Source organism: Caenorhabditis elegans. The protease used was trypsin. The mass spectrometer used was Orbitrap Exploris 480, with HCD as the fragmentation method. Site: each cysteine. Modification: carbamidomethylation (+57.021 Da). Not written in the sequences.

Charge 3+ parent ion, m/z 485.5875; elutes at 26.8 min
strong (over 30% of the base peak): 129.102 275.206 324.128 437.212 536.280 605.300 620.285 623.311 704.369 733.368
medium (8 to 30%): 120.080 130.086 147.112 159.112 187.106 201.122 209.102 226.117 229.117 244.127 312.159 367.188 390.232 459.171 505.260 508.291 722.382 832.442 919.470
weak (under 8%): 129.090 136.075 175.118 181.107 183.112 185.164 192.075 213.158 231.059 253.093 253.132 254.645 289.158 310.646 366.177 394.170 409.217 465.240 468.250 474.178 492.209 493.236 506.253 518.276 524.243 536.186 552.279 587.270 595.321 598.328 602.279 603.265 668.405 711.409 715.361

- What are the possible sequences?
  AHDLVSVIDDDKK, probability 99%

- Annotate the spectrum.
  129.102,y1-18
130.086,y1-17
147.112,y1
181.107,a2
185.164,LV-28 internal
187.106,y3-17^2
201.122,DL-28 internal
209.102,b2
213.158,LV internal
229.117,DL internal
231.059,DD internal
244.127,y4-18^2
253.093,HD internal
253.132,y4^2
275.206,y2
310.646,y5^2
312.159,b6^2
324.128,b3
366.177,HDL internal
367.188,y6^2
390.232,y3
409.217,a4
437.212,b4
459.171,IDDD internal
465.240,HDLV internal
474.178,DDDK internal
505.260,y4
536.280,b5
595.321,a6
602.279,y5-18
603.265,y5-17
605.300,b6-18
620.285,y5
623.311,b6
704.369,b7-18
715.361,y6-18
722.382,b7
733.368,y6
832.442,y7
919.470,y8